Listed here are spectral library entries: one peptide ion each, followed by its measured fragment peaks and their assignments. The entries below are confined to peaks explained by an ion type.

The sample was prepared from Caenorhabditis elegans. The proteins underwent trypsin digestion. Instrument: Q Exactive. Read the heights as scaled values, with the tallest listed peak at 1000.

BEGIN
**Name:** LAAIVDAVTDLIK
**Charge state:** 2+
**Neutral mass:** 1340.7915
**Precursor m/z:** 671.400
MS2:
129.102  188 (y1-18)
157.133  678 (a2)
185.128  1000 (b2)
227.173  67 (internal-LI)
256.166  873 (b3)
284.195  69 (internal-AIV)
341.255  268 (a4)
355.236  86 (internal-AAIV)
369.249  153 (b4)
373.279  44 (y3)
589.354  143 (y5)
688.427  59 (y6)
759.453  166 (y7)
874.487  420 (y8)
973.556  564 (y9)
1086.630  82 (y10)
1157.673  134 (y11)
END
Confidence in the match: firm

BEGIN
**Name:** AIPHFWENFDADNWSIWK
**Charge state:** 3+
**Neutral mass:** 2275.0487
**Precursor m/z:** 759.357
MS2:
157.134  1000 (a2)
185.129  241 (b2)
207.124  94 (internal-PH-28)
234.123  100 (internal-NF-28)
235.119  772 (internal-PH)
262.118  91 (internal-NF)
263.102  137 (internal-FD)
316.165  115 (y2-17)
333.192  869 (y2)
377.146  55 (internal-NFD)
382.187  260 (internal-PHF)
387.204  29 (internal-WSI)
419.240  100 (b4)
446.276  208 (y3)
533.308  515 (y4)
566.308  163 (b5)
568.262  170 (internal-PHFW)
577.238  57 (internal-FWEN)
697.310  352 (internal-PHFWE)
719.386  268 (y5)
752.384  132 (b6)
811.350  457 (internal-PHFWEN)
833.430  334 (y6)
881.434  228 (b7)
931.433  110 (y7-17)
948.457  496 (y7)
995.475  370 (b8)
1019.495  590 (y8)
1117.497  110 (y9-17)
1134.522  564 (y9)
1142.551  74 (b9)
1240.549  25 (b10-17)
1257.564  91 (b10)
1281.582  92 (y10)
1395.626  28 (y11)
1426.601  21 (b12-17)
1710.757  20 (y13)
1857.816  23 (y14)
END
Confidence in the match: firm

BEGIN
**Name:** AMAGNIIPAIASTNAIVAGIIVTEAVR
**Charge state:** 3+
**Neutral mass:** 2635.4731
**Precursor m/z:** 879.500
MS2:
274.187  143 (y2)
345.223  127 (y3)
474.262  117 (y4)
541.244  162 (b6-17)
558.270  407 (b6)
575.311  393 (y5)
654.333  515 (b7-17)
671.348  177 (b7)
674.385  213 (y6)
787.469  639 (y7)
839.458  442 (b9)
900.552  234 (y8)
957.577  1000 (y9)
1028.613  639 (y10)
1127.679  717 (y11)
1240.770  172 (y12)
END
Confidence in the match: firm